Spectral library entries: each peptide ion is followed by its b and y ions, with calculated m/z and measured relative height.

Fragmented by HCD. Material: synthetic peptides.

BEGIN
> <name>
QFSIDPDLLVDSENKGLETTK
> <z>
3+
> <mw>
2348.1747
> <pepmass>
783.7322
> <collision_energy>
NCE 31
#Ion m/z	rel_int	Ion
879.960	10000	y16^2
1221.596	7202	y11
1320.664	4800	y12
648.356	4399	y6
937.473	3701	y17^2
1106.569	3601	y10
349.208	3301	y3
276.134	3000	b2
147.113	2700	y1
773.920	2300	y14^2
660.836	2100	y12^2
890.494	2100	y8
717.378	2000	y13^2
478.251	1899	y4
1433.748	1899	y13
363.166	1801	b3
553.788	1700	y10^2
248.160	1500	y2
1037.531	1400	y19^2
1019.537	1200	y9
611.302	1100	y11^2
776.451	1100	y7
831.433	1000	y15^2
1029.525	800	b9
994.015	600	y18^2
445.751	400	y8^2
916.441	300	b8
1546.832	300	y14
END

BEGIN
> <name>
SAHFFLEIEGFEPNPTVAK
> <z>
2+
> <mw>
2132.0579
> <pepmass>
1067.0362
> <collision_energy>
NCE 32
#Ion m/z	rel_int	Ion
296.135	10000	b3
726.414	6299	y7
443.204	5801	b4
515.319	4600	y5
832.399	4099	b7
590.272	3501	b5
703.356	3401	b6
1059.547	2800	y10
1188.589	2000	y11
1543.800	1899	y14
1407.658	1801	b12
1301.674	1700	y12
945.483	1600	b8
1690.869	1500	y15
218.150	1400	y2
1074.526	1400	b9
1430.716	1200	y13
1131.547	900	b10
855.457	800	y8
147.113	700	y1
1002.525	700	y9
1278.615	700	b11
1618.754	700	b14
1837.937	700	y16
317.218	600	y3
988.002	400	y17^2
END

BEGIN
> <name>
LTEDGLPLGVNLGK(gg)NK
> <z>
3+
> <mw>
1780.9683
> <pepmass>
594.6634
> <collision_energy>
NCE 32
#Ion m/z	rel_int	Ion
560.315	10000	y4
577.338	6299	y10^2
787.442	5098	y6
261.156	4399	y2
1153.669	3899	y10
673.399	3601	y5
943.532	3401	y8
147.113	3301	y1
215.139	3101	b2
629.314	1801	b6
503.294	1700	y3
886.510	1500	y7
896.472	1300	b9
726.367	1200	b7
516.230	900	b5
337.203	700	y5^2
1109.584	700	b11
1056.616	600	y9
459.209	500	b4
END

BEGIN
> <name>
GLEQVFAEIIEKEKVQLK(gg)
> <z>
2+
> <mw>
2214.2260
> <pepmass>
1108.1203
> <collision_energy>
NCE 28
#Ion m/z	rel_int	Ion
374.240	10000	y2
1115.642	9502	y8
1228.726	9302	y9
978.046	8901	b17^2
874.430	8701	b8
502.298	8101	y3
987.515	7300	b9
527.282	7002	b5
261.156	6099	y1
1341.810	6099	y10
1688.958	6099	y13
745.388	5400	b7
1713.942	5098	b15
1100.599	4900	b10
986.599	4700	y7
674.351	4299	b6
1470.853	4299	y11
858.504	4199	y6
921.504	3999	b16^2
601.367	3799	y4
729.462	3701	y5
428.214	3601	b4
894.517	2900	y14^2
1541.890	2900	y12
1079.609	2800	y17^2
1486.779	2800	b13
1614.874	2300	b14
1023.068	2100	y16^2
1842.001	2000	b16
171.113	1400	b2
END

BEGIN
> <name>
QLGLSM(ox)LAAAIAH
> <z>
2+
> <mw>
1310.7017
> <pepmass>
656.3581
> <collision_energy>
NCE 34
#Ion m/z	rel_int	Ion
156.077	10000	y1
227.114	7100	y2
482.272	3101	y5
553.309	3000	y6
242.150	2900	b2
299.171	2300	b3
340.198	2100	y3
666.393	2100	y7
411.235	2000	y4
900.461	1700	y9
1070.566	1300	y11
813.429	1000	y8
901.481	600	b9
450.734	500	y9^2
407.218	400	y8^2
592.329	300	y12^2
1013.545	200	y10
972.518	100	b10
END

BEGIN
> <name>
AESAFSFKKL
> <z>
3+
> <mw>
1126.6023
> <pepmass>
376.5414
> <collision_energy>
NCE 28
#Ion m/z	rel_int	Ion
622.392	10000	y5
385.234	6001	y6^2
769.461	5898	y6
464.269	5098	y8^2
201.087	3899	b2
260.197	3701	y2
132.102	3501	y1
420.753	2700	y7^2
388.292	2500	y3
535.360	2400	y4
311.700	1700	y5^2
840.498	1000	y7
288.119	700	b3
528.790	700	y9^2
927.530	400	y8
END

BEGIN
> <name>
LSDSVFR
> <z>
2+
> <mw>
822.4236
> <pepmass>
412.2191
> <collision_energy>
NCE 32
#Ion m/z	rel_int	Ion
710.347	10000	y6
623.315	6001	y5
508.288	5498	y4
175.119	1500	y1
201.123	1100	b2
322.187	900	y2
421.256	600	y3
END

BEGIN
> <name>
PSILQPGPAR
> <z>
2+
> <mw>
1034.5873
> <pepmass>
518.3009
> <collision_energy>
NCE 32
#Ion m/z	rel_int	Ion
497.283	10000	y5
738.426	5898	y7
938.542	3899	y9
185.092	3401	b2
625.342	3401	y6
298.176	2500	b3
851.510	2100	y8
411.260	1000	b4
539.319	1000	b5
175.119	600	y1
400.230	500	y4
343.209	200	y3
END

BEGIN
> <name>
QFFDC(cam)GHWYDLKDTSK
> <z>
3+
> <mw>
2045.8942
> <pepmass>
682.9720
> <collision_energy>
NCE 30
#Ion m/z	rel_int	Ion
886.391	10000	y14^2
812.857	7798	y13^2
755.343	6802	y12^2
969.489	4299	y8
335.193	3101	y3
346.203	3101	y6^2
578.314	2800	y5
450.219	2700	y4
1155.568	2700	y9
806.425	2600	y7
147.113	2400	y1
691.398	2100	y6
646.817	1899	y10^2
959.925	1899	y15^2
234.145	1300	y2
276.134	900	b2
485.248	200	y8^2
538.230	200	b4
END

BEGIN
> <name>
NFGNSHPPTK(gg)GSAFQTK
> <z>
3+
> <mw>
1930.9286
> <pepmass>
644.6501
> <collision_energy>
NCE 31
#Ion m/z	rel_int	Ion
835.916	10000	y15^2
638.338	4800	y11^2
1275.669	2600	y11
738.378	2200	y7
807.405	1400	y14^2
909.450	1300	y16^2
262.119	1200	b2
248.160	1000	y2
147.113	900	y1
750.384	800	y13^2
706.868	700	y12^2
523.287	600	y4
1178.616	600	y10
594.325	500	y5
589.812	400	y10^2
681.357	400	y6
319.140	300	b3
376.219	300	y3
490.762	300	y8^2
952.427	200	b9
980.516	200	y8
END

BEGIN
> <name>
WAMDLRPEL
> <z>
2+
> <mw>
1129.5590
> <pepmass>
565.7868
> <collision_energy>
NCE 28
#Ion m/z	rel_int	Ion
873.450	10000	y7
944.487	5601	y8
258.124	3999	b2
627.382	3899	y5
742.409	3601	y6
514.298	1700	y4
358.197	1100	y3
132.102	800	y1
773.376	500	b6
389.164	400	b3
504.191	300	b4
437.229	200	y7^2
END